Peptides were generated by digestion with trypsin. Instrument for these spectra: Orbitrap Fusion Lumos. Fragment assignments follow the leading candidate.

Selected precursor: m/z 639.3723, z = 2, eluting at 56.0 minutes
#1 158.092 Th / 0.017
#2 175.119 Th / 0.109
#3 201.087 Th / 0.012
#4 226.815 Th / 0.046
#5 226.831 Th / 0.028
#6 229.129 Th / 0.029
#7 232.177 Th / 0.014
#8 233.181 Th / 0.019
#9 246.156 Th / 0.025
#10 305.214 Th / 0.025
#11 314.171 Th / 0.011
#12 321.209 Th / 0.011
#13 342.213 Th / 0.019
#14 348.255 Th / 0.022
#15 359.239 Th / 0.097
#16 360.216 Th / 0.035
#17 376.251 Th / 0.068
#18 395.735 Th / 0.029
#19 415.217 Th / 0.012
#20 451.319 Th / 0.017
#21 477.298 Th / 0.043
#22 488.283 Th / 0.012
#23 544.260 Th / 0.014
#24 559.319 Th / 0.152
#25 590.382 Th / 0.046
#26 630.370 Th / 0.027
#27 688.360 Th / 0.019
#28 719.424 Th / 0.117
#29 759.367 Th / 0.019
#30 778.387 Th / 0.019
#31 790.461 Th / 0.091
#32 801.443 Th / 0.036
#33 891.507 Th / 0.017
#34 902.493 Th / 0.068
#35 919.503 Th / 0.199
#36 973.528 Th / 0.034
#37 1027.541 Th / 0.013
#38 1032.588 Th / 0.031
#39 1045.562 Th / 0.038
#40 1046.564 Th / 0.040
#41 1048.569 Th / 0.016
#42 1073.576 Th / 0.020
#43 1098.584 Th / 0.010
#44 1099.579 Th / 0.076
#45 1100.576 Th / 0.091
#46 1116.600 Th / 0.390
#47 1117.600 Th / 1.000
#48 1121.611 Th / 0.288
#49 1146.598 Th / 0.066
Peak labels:
175.119	y1 +R
246.156	y2 +A
359.239	y3 +I
488.283	y4 +E
559.319	y5 +A
688.360	y6 +E
801.443	y7 +L
902.493	y8 +T
376.251	b1 +[TMTpro]-A
477.298	b2 +T
590.382	b3 +L
719.424	b4 +E
790.461	b5 +A
919.503	b6 +E
1032.588	b7 +I
158.092	y1-NH3
229.129	y2-NH3
342.213	y3-NH3
348.255	a1
891.507	a6
630.370	prec-H2O++
314.171	LEA internal
415.217	TLEA internal
305.214	whole tag
Proposed sequence: [TMTpro]-ATLEAEIAR
How sure: confident, 99%
Molecular formula: C49[13C]7H97N13[15N]2O18; Theoretical neutral mass: 1276.7312 Da; Precursor mass error: -0.9 ppm; Matched intensity: 35%